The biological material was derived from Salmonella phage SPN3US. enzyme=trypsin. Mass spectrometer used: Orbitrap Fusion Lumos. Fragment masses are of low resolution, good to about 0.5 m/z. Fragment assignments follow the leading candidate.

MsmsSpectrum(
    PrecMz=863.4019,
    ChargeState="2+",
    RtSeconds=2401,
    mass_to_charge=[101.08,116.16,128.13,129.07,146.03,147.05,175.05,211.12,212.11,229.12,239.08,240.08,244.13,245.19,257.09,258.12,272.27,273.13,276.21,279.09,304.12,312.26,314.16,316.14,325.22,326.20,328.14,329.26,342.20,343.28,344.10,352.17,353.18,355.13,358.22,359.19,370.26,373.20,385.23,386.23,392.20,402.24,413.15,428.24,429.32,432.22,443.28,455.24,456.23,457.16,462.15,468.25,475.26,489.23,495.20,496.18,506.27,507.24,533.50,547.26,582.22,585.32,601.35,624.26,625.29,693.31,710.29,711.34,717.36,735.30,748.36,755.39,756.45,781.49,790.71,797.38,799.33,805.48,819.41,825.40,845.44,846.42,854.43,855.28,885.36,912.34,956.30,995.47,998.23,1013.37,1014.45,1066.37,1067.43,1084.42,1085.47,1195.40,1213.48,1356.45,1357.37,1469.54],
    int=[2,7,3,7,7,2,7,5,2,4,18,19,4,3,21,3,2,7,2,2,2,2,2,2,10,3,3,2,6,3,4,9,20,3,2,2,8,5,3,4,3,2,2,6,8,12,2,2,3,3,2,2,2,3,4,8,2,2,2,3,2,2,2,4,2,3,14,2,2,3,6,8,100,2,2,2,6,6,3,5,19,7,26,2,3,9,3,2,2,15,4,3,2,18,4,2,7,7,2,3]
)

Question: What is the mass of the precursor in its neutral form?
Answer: Take the m/z, subtract 1.00728, multiply what remains by 2, and you get 1724.789 Da.

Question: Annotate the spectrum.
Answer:
| m/z | ion |
|---|---|
| 147.05 | y1 |
| 276.21 | y2 |
| 432.22 | y3 |
| 547.26 | y4 |
| 710.29 | y5 |
| 825.40 | y6 |
| 912.34 | y7 |
| 1013.37 | y8 |
| 1084.42 | y9 |
| 1213.48 | y10 |
| 1356.45 | y11 |
| 1469.54 | y12 |
| 735.30 | y12 2+ |
| 799.33 | y13 2+ |
| 257.09 | b2 |
| 370.26 | b3 |
| 129.07 | y1-H2O |
| 693.31 | y5-NH3 |
| 995.47 | y8-H2O |
| 1066.37 | y9-H2O |
| 1195.40 | y10-H2O |
| 239.08 | b2-H2O |
| 240.08 | b2-NH3 |
| 352.17 | b3-H2O |
| 353.18 | b3-NH3 |
| 495.20 | b4-H2O |
| 496.18 | b4-NH3 |
| 624.26 | b5-H2O |
| 797.38 | b7-NH3 |
| 101.08 | a1 |
| 229.12 | a2 |
| 342.20 | a3 |
| 854.43 | prec-H2O 2+ |
| 711.34 | y5 13C |
| 1014.45 | y8 13C |
| 1085.47 | y9 13C |
| 1357.37 | y11 13C |

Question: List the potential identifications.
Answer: QQIE(+14.02)EATSDYDREK
Conf.: 90%

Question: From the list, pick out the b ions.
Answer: b2 and b3.